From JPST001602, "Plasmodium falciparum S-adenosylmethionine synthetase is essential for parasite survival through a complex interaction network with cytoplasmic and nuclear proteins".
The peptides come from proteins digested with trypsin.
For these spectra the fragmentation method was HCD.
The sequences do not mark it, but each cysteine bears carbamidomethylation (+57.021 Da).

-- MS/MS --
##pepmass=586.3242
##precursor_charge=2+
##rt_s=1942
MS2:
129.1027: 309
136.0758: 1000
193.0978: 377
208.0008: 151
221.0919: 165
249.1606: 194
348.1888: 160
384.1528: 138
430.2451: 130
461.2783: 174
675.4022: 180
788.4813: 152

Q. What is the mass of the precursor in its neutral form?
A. By the relation M = (m/z − 1.00728) × 2, M is 1170.634 Da.

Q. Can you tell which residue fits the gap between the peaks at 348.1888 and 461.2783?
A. The two peaks differ by 113.0895; this matches leucine or isoleucine (L/I), residue mass 113.0841.

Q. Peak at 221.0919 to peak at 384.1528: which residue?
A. That is a gap of 163.0609, so it matches tyrosine (Y) (residue mass 163.0633).

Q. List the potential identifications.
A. {"GYYLTILSNK": "very high, 99%"}

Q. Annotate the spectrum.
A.
129.1027 → y1-H2O
136.0758 → immonium Y
193.0978 → a2
221.0919 → b2
348.1888 → y3
384.1528 → b3
461.2783 → y4
675.4022 → y6
788.4813 → y7

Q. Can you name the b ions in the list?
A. b2 and b3.